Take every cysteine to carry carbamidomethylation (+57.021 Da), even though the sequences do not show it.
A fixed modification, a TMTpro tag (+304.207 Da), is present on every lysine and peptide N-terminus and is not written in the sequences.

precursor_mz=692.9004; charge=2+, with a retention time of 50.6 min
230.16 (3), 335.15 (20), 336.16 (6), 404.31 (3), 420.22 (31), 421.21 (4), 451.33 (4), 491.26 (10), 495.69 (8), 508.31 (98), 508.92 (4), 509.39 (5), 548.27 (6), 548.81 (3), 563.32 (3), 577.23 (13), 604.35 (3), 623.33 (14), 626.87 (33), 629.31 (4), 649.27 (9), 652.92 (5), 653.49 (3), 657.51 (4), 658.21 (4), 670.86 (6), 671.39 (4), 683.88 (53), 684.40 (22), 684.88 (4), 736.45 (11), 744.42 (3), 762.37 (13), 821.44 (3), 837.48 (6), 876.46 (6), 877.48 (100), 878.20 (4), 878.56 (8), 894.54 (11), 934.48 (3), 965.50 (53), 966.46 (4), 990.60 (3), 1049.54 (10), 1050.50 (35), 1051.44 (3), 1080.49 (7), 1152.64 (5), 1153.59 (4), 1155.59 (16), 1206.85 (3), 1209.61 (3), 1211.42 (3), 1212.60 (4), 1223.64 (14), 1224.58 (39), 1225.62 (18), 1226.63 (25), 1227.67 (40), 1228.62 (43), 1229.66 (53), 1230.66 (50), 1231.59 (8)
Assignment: DAGTLDGK [very high]
Mods: only the fixed ones; Monoisotopic mass: 1383.7855 Da; Mass error: +0.5 ppm; Share of listed intensity explained: 44%; Backbone bonds with an ion: 7 of 7; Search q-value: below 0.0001; Neutral mass: 1383.786 Da
Annotated peaks: 451.33 (y1); 508.31 (y2); 623.33 (y3); 736.45 (y4); 837.48 (y5); 894.54 (y6); 965.50 (y7); 420.22 (b1); 491.26 (b2); 548.27 (b3); 649.27 (b4); 762.37 (b5); 877.48 (b6); 934.48 (b7); 876.46 (y6-H2O); 744.42 (b5-H2O); 683.88 (parent-H2O 2+); 421.21 (b1 isotope); 966.46 (y7 isotope)

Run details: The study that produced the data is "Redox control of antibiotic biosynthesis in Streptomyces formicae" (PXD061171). Sample source (organism): Streptomyces formicae. Recorded for this sample: material: whole-cell biomass; medium: SFM agar; time: 5 days growth. The proteins had been digested by trypsin. These are CID spectra acquired on Orbitrap Eclipse. Fragment masses are of low resolution, good to about 0.5 m/z.